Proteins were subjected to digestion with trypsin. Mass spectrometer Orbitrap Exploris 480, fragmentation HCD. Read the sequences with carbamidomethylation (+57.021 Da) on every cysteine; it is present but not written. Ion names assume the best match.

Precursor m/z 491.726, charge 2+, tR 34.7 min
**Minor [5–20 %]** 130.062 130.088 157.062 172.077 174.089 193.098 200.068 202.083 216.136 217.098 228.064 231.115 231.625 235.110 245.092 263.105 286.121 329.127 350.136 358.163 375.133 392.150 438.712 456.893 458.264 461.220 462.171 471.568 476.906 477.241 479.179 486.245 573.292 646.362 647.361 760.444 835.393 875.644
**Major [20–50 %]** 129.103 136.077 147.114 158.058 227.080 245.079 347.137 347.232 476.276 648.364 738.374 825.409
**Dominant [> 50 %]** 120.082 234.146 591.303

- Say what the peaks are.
  - 147.114: y1
- 234.146: y2
- 347.232: y3
- 476.276: y4
- 591.303: y5
- 738.374: y6
- 825.409: y7
- 158.058: b1
- 245.092: b2
- 129.103: y1-H2O
- 130.088: y1-NH3
- 216.136: y2-H2O
- 458.264: y4-H2O
- 573.292: y5-H2O
- 227.080: b2-H2O
- 228.064: b2-NH3
- 375.133: b3-NH3
- 130.062: a1
- 217.098: a2
- 235.110: int SF
- 245.079: int DE
- 263.105: int FD
- 350.136: int SFD
- 358.163: int DEL
- 392.150: int FDE
- 479.179: int SFDE
- 120.082: F immonium

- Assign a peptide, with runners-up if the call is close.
  (carb)-NSFDELSK
Assignment confidence: strong, 90%

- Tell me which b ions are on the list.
  b1 and b2.

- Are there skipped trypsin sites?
  It has none.